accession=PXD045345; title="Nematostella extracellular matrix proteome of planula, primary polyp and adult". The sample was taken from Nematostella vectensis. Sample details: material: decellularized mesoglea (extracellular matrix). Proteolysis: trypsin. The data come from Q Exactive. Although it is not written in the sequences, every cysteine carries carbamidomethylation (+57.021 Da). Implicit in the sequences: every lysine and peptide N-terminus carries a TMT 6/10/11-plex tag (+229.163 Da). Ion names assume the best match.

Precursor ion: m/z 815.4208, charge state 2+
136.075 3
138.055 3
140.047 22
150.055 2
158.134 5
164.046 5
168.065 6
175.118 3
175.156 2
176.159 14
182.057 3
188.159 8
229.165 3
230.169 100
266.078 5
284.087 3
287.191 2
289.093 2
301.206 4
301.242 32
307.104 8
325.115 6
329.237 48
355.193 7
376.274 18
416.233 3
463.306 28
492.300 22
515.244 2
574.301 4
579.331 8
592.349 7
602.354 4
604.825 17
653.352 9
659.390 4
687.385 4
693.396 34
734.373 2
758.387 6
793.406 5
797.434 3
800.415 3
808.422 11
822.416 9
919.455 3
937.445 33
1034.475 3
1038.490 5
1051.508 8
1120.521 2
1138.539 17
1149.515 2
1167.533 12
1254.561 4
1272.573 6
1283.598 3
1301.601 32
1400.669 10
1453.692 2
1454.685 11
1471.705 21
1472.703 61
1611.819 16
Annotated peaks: 230.17 = tag ion, 329.24 = b1, 693.40 = y4, 937.45 = b6, 1301.60 = y9, 301.24 = a1, 463.31 = y2, 492.30 = b2, 376.27 = y1, 1138.54 = y8, 1167.53 = b8, 808.42 = y5, 822.42 = b5, 579.33 = b3, 1051.51 = y7, 592.35 = y3, 1038.49 = b7, 1254.56 = b9, 136.08 = imm. Y, 1034.48 = y7-NH3, 1283.60 = y9-H2O, 919.46 = y6-H2O, 1149.52 = b8-H2O, 1120.52 = y8-H2O
Top candidate: VYSNEDTESK 99%
Formula: C64[13C]8H114N14[15N]2O26
Calculated monoisotopic mass: 1628.8299 Da
Mass error: -1.8 ppm
From protein: Elongation factor 1-gamma (NEMVEDRAFT_v1g178546, A7RIW1)
Residues: 282-291
Protein's organism: Nematostella vectensis
Measured neutral mass: 1628.827 Da
Stretches of unproven order: N4-E5